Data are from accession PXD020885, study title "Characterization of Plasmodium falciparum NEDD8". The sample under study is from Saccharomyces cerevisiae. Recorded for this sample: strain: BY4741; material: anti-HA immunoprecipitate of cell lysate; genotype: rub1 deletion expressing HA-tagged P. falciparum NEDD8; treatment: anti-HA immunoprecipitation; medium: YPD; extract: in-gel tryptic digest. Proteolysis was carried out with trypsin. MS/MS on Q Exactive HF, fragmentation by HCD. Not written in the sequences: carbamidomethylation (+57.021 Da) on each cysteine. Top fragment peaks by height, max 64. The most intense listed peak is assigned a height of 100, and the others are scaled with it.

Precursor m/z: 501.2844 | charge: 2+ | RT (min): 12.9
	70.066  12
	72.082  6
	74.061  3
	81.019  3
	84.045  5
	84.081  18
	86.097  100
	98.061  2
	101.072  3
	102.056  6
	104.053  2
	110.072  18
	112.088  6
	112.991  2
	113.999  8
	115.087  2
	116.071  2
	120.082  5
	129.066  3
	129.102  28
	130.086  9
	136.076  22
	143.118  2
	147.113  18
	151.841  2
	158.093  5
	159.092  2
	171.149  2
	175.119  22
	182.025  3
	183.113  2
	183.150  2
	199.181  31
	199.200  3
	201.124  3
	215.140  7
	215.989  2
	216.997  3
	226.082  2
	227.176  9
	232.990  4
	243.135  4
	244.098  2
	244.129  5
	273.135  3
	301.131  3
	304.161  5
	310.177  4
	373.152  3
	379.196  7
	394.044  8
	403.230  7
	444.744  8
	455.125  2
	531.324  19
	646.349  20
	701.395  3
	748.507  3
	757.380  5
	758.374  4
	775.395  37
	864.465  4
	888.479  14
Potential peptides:
#1 ILEDKVER	99%
Modifications: none
Elemental formula: C43H76N12O15
Precursor error: -1.1 ppm
Matched intensity: 63%
Cleavages seen: 7 of 7
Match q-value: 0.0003
Protein: Trehalose synthase complex regulatory subunit TSL1 (TSL1, P38427)
Protein positions: 909-916
Taxon: Saccharomyces cerevisiae
Precursor neutral mass: 1000.554 Da
Stretches of unproven order: none
Fragment assignments: imm V = 72.08, imm E-H2O = 84.05, imm K-NH3 = 84.08, imm L/I = 86.10, imm E = 102.06, imm R-NH3 = 112.09, y(1)-NH3 = 158.09, y(1) = 175.12, a(2) = 199.18, internal LE-CO = 215.14, b(2) = 227.18, internal LE = 243.14, internal DK = 244.13, y(2) = 304.16, y(6)-H2O²⁺ = 379.20, y(3) = 403.23, y(7)²⁺ = 444.74, y(4) = 531.32, y(5) = 646.35, y(6)-H2O = 757.38, y(6)-NH3 = 758.37, y(6) = 775.40, y(7) = 888.48